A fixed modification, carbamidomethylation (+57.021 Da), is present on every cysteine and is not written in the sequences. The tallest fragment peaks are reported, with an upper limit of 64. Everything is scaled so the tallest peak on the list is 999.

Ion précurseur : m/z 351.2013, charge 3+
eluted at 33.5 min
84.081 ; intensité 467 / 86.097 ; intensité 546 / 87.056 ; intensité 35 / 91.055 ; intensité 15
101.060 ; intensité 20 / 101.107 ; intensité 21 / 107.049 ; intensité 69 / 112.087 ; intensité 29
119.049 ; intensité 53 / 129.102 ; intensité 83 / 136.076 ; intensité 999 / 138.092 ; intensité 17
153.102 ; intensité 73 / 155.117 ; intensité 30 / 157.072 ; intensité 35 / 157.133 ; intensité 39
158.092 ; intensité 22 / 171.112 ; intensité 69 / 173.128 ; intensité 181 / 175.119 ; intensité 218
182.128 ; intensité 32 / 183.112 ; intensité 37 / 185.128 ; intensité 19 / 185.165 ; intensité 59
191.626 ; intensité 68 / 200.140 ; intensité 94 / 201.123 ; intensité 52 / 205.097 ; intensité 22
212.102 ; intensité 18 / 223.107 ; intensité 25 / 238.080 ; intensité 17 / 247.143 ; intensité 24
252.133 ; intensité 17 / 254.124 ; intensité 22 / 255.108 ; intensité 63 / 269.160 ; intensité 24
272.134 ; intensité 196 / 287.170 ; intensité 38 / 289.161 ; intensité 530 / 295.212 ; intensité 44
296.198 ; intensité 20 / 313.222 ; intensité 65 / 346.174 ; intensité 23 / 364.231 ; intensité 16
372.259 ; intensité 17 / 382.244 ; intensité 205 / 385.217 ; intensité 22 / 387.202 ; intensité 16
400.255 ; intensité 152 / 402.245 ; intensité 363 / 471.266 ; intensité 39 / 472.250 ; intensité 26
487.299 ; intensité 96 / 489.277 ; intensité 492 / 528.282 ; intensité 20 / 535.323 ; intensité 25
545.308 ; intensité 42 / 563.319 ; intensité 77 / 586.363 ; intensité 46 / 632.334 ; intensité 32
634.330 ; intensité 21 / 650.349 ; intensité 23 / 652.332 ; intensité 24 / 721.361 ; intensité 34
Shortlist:
  KALSYSINR 99%
Elemental formula: C46H78N14O14 | Monoisotopic mass: 1050.5822 Da | Precursor mass error: -0.1 ppm | Explained intensity: 84% | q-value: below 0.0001 | Protein: Oligopeptide ABC transporter (Binding lipoprotein) (BATR1942_03350, A0ABM5LUU7) | Residues: 319-327 | Organism: Bacillus atrophaeus | Observed mass: 1050.582 Da
Marked peaks:
175.119 y1
289.161 y2
402.245 y3
489.277 y4
200.140 b2
313.222 b3
400.255 b4
563.319 b5
650.349 b6
158.092 y1-NH3
272.134 y2-NH3
385.217 y3-NH3
471.266 y4-H2O
472.250 y4-NH3
634.330 y5-H2O
721.361 y6-H2O
182.128 b2-H2O
183.112 b2-NH3
295.212 b3-H2O
296.198 b3-NH3
382.244 b4-H2O
191.626 b4-H2O^2
545.308 b5-H2O
632.334 b6-H2O
101.107 a1
372.259 a4
535.323 a5
157.133 int(AL-CO)
173.128 int(LS-CO)
185.128 int(AL)
201.123 int(LS)
84.081 Imm-K-NH3
86.097 Imm-L/I
87.056 Imm-N
112.087 Imm-R-NH3
136.076 Imm-Y

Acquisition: Species of origin: Bacillus atrophaeus ATCC 9372. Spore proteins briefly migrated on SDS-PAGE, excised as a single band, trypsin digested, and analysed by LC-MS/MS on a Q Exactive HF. The proteins were cleaved with trypsin. The data come from Q Exactive HF.